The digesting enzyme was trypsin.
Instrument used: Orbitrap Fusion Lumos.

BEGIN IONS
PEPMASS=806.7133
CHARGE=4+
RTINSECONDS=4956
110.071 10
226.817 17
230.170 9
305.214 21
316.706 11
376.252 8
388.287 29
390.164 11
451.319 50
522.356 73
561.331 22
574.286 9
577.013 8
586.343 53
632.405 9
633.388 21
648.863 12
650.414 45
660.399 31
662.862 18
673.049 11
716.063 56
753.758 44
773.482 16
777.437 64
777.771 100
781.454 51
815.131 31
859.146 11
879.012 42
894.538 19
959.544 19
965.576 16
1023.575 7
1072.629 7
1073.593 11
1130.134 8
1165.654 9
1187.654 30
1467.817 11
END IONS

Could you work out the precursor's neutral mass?
Result 3222.824 Da; calc: (m/z − 1.00728) × 4.

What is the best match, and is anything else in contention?
(+304.21)-AGQVLGELDHK(+304.21)PYEIALMQAK(+304.21)
Conf.: 0.99

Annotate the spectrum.
- y1, 451.319
- y2, 522.356
- y3, 650.414
- y4, 781.454
- y5, 894.538
- y6, 965.576
- y10, 1467.817
- b1, 376.252
- b3, 561.331
- b4, 660.399
- b5, 773.482
- b7, 959.544
- b8, 1072.629
- b9, 1187.654
- b10++, 662.862
- b11++, 879.012
- b11+++, 586.343
- b13+++, 673.049
- b14++, 1073.593
- b14+++, 716.063
- b15++, 1130.134
- b15+++, 753.758
- b16++, 1165.654
- b16+++, 777.437
- b17+++, 815.131
- y3-H2O, 632.405
- y3-NH3, 633.388
- int. PYE, 390.164
- int. PYEIA, 574.286
- imm(H), 110.071
- tag ion, 305.214
- b16+++ iso1, 777.771

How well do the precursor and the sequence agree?
The expected m/z is 806.7137, making the error -0.5 ppm.